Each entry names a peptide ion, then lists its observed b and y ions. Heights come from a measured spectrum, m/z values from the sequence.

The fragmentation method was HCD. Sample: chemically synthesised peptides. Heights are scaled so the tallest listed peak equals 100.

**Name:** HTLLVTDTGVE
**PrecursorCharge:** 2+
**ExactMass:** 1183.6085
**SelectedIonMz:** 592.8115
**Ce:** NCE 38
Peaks
148.06 : 100.00 = y1
239.11 : 49.00 = b2
247.13 : 23.00 = y2
282.68 : 5.00 = b5^2
304.15 : 2.00 = y3
333.20 : 8.00 = b6^2
352.20 : 29.00 = b3
405.20 : 2.00 = y4
441.24 : 2.00 = b8^2
465.28 : 72.02 = b4
564.35 : 83.01 = b5
665.40 : 16.00 = b6
780.43 : 20.00 = b7
881.47 : 4.00 = b8
938.49 : 30.00 = b9
1037.56 : 1.00 = b10
$$$$

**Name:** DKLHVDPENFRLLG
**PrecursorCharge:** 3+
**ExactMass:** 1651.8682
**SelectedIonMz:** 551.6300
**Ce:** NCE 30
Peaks
189.12 : 11.00 = y2
244.13 : 12.00 = b2
247.64 : 5.00 = b4^2
297.17 : 13.00 = b5^2
302.21 : 2.00 = y3
354.69 : 100.00 = b6^2
357.21 : 5.00 = b3
360.21 : 2.00 = y6^2
403.21 : 11.00 = b7^2
458.31 : 13.00 = y4
467.74 : 18.01 = b8^2
473.26 : 64.99 = y8^2
494.27 : 34.01 = b4
524.76 : 5.00 = b9^2
530.77 : 3.00 = y9^2
593.34 : 21.00 = b5
605.38 : 32.01 = y5
648.84 : 7.00 = y11^2
676.34 : 15.00 = b11^2
705.38 : 7.00 = y12^2
708.37 : 64.01 = b6
719.42 : 89.99 = y6
732.88 : 28.00 = b12^2
789.43 : 3.00 = b13^2
848.46 : 20.00 = y7
934.46 : 6.00 = b8
945.52 : 50.00 = y8
1048.51 : 2.00 = b9
1060.54 : 9.00 = y9
$$$$

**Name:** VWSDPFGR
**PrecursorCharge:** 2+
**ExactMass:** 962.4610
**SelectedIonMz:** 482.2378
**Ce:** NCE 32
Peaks
175.12 : 2.00 = y1
232.14 : 2.00 = y2
238.63 : 3.00 = y4^2
286.15 : 16.00 = b2
379.21 : 1.00 = y3
432.70 : 1.00 = y7^2
476.26 : 100.00 = y4
591.29 : 7.00 = y5
678.32 : 58.98 = y6
864.40 : 12.00 = y7
$$$$

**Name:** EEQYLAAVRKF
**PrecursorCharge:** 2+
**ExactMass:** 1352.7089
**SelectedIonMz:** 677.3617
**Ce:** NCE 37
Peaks
166.09 : 1.00 = y1
259.09 : 10.00 = b2
294.18 : 7.00 = y2
346.22 : 3.00 = y6^2
387.15 : 23.00 = b3
402.76 : 1.00 = y7^2
450.28 : 12.00 = y3
549.35 : 13.00 = y4
550.21 : 4.00 = b4
620.39 : 39.99 = y5
691.42 : 100.00 = y6
804.51 : 72.02 = y7
967.57 : 54.98 = y8
1060.54 : 1.00 = b9
1095.63 : 16.00 = y9
1224.67 : 2.00 = y10
$$$$

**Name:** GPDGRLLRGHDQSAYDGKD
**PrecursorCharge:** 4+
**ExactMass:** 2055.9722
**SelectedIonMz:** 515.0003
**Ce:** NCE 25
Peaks
134.04 : 13.00 = y1
155.08 : 1.00 = b2
262.14 : 8.00 = y2
270.11 : 4.00 = b3
299.13 : 16.00 = y5^2
319.16 : 45.00 = y3
334.65 : 5.00 = y6^2
378.16 : 3.00 = y7^2
392.21 : 22.00 = b11^3
434.19 : 37.99 = y4
434.89 : 100.00 = b12^3
442.19 : 2.00 = y8^2
463.90 : 99.02 = b13^3
487.58 : 52.00 = b14^3
530.29 : 28.00 = b10^2
541.94 : 8.00 = b15^3
580.28 : 79.98 = b16^3
587.81 : 62.99 = b11^2
596.32 : 4.00 = b6
596.63 : 6.00 = y16^3
597.25 : 83.98 = y5
599.29 : 32.01 = b17^3
634.97 : 14.00 = y17^3
651.84 : 30.00 = b12^2
667.32 : 3.00 = y18^3
668.29 : 27.00 = y6
695.35 : 33.01 = b13^2
730.87 : 64.01 = b14^2
755.32 : 36.01 = y7
812.40 : 4.00 = b15^2
869.92 : 2.00 = b16^2
898.43 : 4.00 = b17^2
$$$$

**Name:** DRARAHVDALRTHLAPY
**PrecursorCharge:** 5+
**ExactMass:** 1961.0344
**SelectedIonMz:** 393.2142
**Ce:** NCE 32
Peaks
182.08 : 3.00 = y1
279.13 : 12.00 = y2
307.83 : 1.00 = b8^3
354.19 : 3.00 = b6^2
369.20 : 7.00 = b10^3
403.72 : 1.00 = b7^2
421.23 : 3.00 = b11^3
454.92 : 5.00 = b12^3
461.24 : 7.00 = b8^2
500.60 : 100.00 = b13^3
538.30 : 9.00 = b14^3
553.30 : 1.00 = b10^2
561.98 : 2.00 = b15^3
681.87 : 1.00 = b12^2
$$$$

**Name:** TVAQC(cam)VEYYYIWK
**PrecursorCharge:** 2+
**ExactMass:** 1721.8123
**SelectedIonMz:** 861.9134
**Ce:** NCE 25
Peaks
147.11 : 15.00 = y1
201.12 : 75.98 = b2
272.16 : 18.01 = b3
333.19 : 49.00 = y2
400.22 : 18.99 = b4
446.28 : 14.00 = y3
560.25 : 16.00 = b5
609.34 : 26.00 = y4
659.32 : 7.00 = b6
662.31 : 13.00 = y9^2
726.34 : 26.00 = y10^2
761.86 : 33.01 = y11^2
772.40 : 33.01 = y5
935.47 : 52.00 = y6
951.42 : 4.00 = b8
1064.51 : 85.99 = y7
1114.49 : 5.00 = b9
1163.58 : 72.02 = y8
1277.55 : 4.00 = b10
1323.61 : 100.00 = y9
1451.67 : 27.00 = y10
1522.70 : 70.02 = y11
$$$$

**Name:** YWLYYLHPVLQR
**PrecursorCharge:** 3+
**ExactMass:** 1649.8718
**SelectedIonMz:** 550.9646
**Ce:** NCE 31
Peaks
175.12 : 5.00 = y1
303.18 : 2.00 = y2
306.70 : 5.00 = y5^2
350.15 : 29.00 = b2
375.22 : 21.00 = y6^2
416.26 : 4.00 = y3
431.77 : 5.00 = y7^2
463.23 : 5.00 = b3
513.30 : 15.00 = y8^2
515.33 : 3.00 = y4
594.83 : 32.01 = y9^2
612.38 : 100.00 = y5
626.30 : 2.00 = b4
651.37 : 42.99 = y10^2
744.41 : 9.00 = y11^2
749.44 : 38.99 = y6
862.53 : 14.00 = y7
1025.59 : 11.00 = y8
1188.65 : 4.00 = y9
$$$$

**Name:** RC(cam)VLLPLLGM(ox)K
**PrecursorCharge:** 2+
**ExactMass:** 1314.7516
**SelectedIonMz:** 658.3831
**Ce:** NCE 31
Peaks
147.11 : 25.00 = y1
294.15 : 18.75 = y2
351.17 : 37.50 = y3
370.22 : 25.00 = b6^2
426.76 : 12.50 = b7^2
464.25 : 12.50 = y4
483.30 : 6.25 = b8^2
511.81 : 12.50 = b9^2
529.29 : 12.50 = b4
642.38 : 100.00 = b5
674.39 : 31.25 = y6
852.51 : 62.50 = b7
965.60 : 62.50 = b8
1022.62 : 43.75 = b9
1169.65 : 6.25 = b10
$$$$

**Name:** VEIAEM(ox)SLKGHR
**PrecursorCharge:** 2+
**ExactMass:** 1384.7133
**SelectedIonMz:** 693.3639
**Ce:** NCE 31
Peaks
175.12 : 35.01 = y1
229.12 : 100.00 = b2
312.18 : 10.00 = y2
342.20 : 25.00 = b3
369.20 : 39.99 = y3
413.24 : 10.00 = b4
422.73 : 10.00 = y7^2
487.25 : 10.00 = y8^2
497.29 : 20.00 = y4
522.77 : 35.01 = y9^2
542.28 : 5.00 = b5
579.31 : 64.99 = y10^2
610.38 : 5.00 = y5
643.83 : 20.00 = y11^2
697.41 : 30.00 = y6
844.45 : 20.00 = y7
973.49 : 30.00 = y8
1044.53 : 35.01 = y9
1157.61 : 15.00 = y10
$$$$